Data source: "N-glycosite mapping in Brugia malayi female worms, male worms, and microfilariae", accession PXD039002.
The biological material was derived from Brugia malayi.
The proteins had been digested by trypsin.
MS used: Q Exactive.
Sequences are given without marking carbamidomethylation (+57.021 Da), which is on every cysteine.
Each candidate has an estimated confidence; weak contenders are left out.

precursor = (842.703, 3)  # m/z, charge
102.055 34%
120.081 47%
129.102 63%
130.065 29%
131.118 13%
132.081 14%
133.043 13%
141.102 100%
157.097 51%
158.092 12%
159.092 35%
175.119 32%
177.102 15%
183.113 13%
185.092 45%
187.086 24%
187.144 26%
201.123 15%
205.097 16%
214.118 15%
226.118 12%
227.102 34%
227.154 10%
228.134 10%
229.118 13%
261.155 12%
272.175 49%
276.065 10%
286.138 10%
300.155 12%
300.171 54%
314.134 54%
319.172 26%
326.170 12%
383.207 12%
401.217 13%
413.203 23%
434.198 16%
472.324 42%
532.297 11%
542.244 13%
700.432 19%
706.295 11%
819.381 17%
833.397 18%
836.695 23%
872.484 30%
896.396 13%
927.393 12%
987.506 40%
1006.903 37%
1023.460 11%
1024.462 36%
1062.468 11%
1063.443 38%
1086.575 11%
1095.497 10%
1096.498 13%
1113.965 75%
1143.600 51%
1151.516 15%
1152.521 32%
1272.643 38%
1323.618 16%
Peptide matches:
#1 LWTLCDDEDSTKNELDDNTNK (0.90)
Calculated monoisotopic mass: 2525.0864 Da; Share of listed intensity explained: 30%; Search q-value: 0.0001; Species: Brugia malayi
Labelled peaks: 102.055 [Imm-E]; 129.102 [y1-H2O]; 133.043 [Imm-C(cam)]; 159.092 [Imm-W]; 261.155 [y2]; 272.175 [a2]; 300.171 [b2]; 383.207 [b3-H2O]; 401.217 [b3]; 706.295 [y6]; 819.381 [y7]; 836.695 [precursor-H2O+++]; 1006.903 [y17++]; 1062.468 [y9]; 1063.443 [y18++]; 1113.965 [y19++]